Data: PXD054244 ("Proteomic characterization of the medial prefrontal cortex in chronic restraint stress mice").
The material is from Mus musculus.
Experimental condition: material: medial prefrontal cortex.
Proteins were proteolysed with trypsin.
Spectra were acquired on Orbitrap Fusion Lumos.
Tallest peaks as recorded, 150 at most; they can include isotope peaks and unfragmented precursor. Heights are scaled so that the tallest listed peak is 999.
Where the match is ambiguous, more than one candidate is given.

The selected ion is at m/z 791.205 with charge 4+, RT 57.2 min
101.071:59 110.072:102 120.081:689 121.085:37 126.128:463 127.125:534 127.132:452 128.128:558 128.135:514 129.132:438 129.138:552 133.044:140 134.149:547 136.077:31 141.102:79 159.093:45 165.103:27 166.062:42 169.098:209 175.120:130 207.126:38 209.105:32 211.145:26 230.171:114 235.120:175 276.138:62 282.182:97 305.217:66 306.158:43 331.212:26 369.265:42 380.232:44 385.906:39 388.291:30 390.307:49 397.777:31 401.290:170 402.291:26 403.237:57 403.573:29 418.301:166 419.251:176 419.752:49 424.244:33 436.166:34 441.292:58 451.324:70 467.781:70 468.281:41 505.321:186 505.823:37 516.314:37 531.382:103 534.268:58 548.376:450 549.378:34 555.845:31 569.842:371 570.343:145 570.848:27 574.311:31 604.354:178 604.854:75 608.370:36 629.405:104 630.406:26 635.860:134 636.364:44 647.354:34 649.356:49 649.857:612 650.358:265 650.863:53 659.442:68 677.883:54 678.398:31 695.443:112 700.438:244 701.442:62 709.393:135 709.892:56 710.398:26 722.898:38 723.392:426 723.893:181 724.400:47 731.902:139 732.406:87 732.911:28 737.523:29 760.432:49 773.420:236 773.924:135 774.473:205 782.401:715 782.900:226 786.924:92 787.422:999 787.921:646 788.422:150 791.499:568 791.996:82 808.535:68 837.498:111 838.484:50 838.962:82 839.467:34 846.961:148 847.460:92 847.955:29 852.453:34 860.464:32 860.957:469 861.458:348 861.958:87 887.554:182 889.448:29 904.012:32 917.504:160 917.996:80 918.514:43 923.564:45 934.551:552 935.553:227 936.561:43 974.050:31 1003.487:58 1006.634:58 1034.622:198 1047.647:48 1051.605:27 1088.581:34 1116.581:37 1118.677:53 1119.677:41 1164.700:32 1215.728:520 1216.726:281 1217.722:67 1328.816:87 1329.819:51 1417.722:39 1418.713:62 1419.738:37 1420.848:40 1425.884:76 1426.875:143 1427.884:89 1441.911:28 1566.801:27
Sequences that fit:
- (tmtpro)-K(tmtpro)GSQEC(cam)FQFILPALPHAIDLLR	99%
Molecular formula: C133[13C]14H235N33[15N]4O37S
Calculated monoisotopic mass: 3160.7716 Da
Intensity explained: 68%
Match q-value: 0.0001
Protein's organism: Mus musculus
Observed mass: 3160.791 Da
Peak labels: {"175.120": "y(1)", "401.290": "y(3)", "516.314": "y(4)", "629.405": "y(5)", "700.438": "y(6)", "837.498": "y(7)", "419.251": "y(7)²⁺", "934.551": "y(8)", "467.781": "y(8)²⁺", "1047.647": "y(9)", "1118.677": "y(10)", "1215.728": "y(11)", "608.370": "y(11)²⁺", "1328.816": "y(12)", "1441.911": "y(13)", "737.523": "b(1)", "369.265": "b(1)²⁺", "397.777": "b(2)²⁺", "441.292": "b(3)²⁺", "505.321": "b(4)²⁺", "569.842": "b(5)²⁺", "649.857": "b(6)²⁺", "723.392": "b(7)²⁺", "787.422": "b(8)²⁺", "860.957": "b(9)²⁺", "917.504": "b(10)²⁺", "974.050": "b(11)²⁺", "852.453": "b(9)-NH3²⁺", "141.102": "internal PA-CO", "169.098": "internal PA", "207.126": "internal PH-CO", "209.105": "internal HA", "211.145": "internal LP", "235.120": "internal PH", "276.138": "internal FQ", "282.182": "internal LPA", "306.158": "internal PHA", "436.166": "internal C(cam)FQ", "534.268": "internal PHAID", "647.354": "internal PHAIDL", "101.071": "imm Q", "110.072": "imm H", "120.081": "imm F", "133.044": "imm C(cam)", "305.217": "tag ion", "126.128": "reporter", "127.125": "reporter", "127.132": "reporter", "128.128": "reporter", "128.135": "reporter", "129.132": "reporter", "129.138": "reporter", "134.149": "reporter", "121.085": "imm F isotope", "402.291": "y(3) isotope", "419.752": "y(7)²⁺ isotope", "468.281": "y(8)²⁺ isotope", "505.823": "b(4)²⁺ isotope", "570.343": "b(5)²⁺ isotope", "570.848": "b(5)²⁺ 2nd isotope", "630.406": "y(5) isotope", "650.358": "b(6)²⁺ isotope", "650.863": "b(6)²⁺ 2nd isotope", "701.442": "y(6) isotope", "723.893": "b(7)²⁺ isotope", "724.400": "b(7)²⁺ 2nd isotope", "787.921": "b(8)²⁺ isotope", "788.422": "b(8)²⁺ 2nd isotope", "861.458": "b(9)²⁺ isotope", "861.958": "b(9)²⁺ 2nd isotope", "935.553": "y(8) isotope", "936.561": "y(8) 2nd isotope", "1119.677": "y(10) isotope", "1216.726": "y(11) isotope", "1217.722": "y(11) 2nd isotope", "1329.819": "y(12) isotope"}
Probable second peptide in the scan: (tmtpro)-LLQDLFPK(tmtpro), 2+, precursor 791.50. Ions: y(1) 451.324, y(2) 548.376, b(3) 659.442, y(3) 695.443, b(4) 774.473, y(4) 808.535, b(5) 887.554, y(5) 923.564, b(6) 1034.622, y(7) 1164.700